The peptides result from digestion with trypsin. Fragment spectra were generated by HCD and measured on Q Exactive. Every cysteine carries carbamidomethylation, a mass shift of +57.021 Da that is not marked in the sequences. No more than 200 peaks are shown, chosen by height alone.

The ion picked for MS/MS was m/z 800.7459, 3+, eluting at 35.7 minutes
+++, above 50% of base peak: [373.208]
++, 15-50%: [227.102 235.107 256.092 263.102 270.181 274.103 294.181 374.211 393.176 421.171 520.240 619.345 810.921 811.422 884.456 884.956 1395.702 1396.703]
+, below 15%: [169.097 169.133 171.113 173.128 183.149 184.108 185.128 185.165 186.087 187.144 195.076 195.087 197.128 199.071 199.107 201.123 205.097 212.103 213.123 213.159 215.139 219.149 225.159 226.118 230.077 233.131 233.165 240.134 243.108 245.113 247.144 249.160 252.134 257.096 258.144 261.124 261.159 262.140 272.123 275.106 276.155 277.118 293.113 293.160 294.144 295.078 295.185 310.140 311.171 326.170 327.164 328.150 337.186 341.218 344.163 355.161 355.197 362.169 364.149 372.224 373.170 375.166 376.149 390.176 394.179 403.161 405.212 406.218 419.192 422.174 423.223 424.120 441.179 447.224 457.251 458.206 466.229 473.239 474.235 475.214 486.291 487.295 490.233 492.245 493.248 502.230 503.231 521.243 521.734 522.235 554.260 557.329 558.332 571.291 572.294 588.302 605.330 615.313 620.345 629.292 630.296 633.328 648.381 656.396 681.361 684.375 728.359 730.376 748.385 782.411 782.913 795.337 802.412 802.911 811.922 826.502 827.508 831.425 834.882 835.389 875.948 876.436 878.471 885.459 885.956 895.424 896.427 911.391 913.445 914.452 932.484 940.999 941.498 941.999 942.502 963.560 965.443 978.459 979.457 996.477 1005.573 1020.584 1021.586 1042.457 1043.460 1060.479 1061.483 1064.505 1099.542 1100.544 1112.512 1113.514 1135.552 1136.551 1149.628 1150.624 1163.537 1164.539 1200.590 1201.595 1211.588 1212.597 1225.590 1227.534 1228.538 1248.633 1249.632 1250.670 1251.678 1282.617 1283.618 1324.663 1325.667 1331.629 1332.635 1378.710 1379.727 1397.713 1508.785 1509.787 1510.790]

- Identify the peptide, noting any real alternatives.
  GTDFVIFGGQQTEGHGIVALPQ[Deamidated]K, 99%

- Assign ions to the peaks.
  373.208 is y3, 256.092 is b3-H2O, 274.103 is b3, 374.211 is y3 isotope, 421.171 is b4, 393.176 is a4, 884.456 is y17(2+), 884.956 is y17(2+) isotope, 520.240 is b5, 810.921 is y16(2+), 811.422 is y16(2+) isotope, 270.181 is internal GIV, 486.291 is y4, 492.245 is a5, 941.498 is y18(2+) isotope, 940.999 is y18(2+), 913.445 is b18-H2O(2+), 502.230 is b5-H2O, 1250.670 is y12, 362.169 is internal DFV, 1020.584 is y10, 557.329 is y5, 885.459 is y17(2+) 2nd isotope, 258.144 is y2-H2O, 826.502 is y8, 276.155 is y2, 941.999 is y18(2+) 2nd isotope, 1251.678 is y12 isotope, 811.922 is y16(2+) 2nd isotope, 656.396 is y6, 394.179 is a4 isotope, 355.197 is y3-H2O, 875.948 is y17-NH3(2+), 1149.628 is y11, 390.176 is internal FGGQ, 1021.586 is y10 isotope, 422.174 is b4 isotope, 243.108 is internal GGQ, 403.161 is b4-H2O, 615.313 is b6-H2O, 827.508 is y8 isotope, 521.243 is b5 isotope, 782.411 is y15(2+), 1150.624 is y11 isotope, 633.328 is b6, 802.412 is y16-NH3(2+), 364.149 is internal TDF, 487.295 is y4 isotope, 275.106 is b3 isotope, 605.330 is a6, 932.484 is y18-NH3(2+), 493.248 is a5 isotope, 963.560 is y9, 782.913 is y15(2+) isotope, 257.096 is b3-H2O isotope, 942.502 is y18(2+) 3rd isotope, 341.218 is internal GIVA, 558.332 is y5 isotope, 681.361 is y13-NH3(2+), 885.956 is y17(2+) 3rd isotope, 802.911 is y16-NH3(2+) isotope, 503.231 is b5-H2O isotope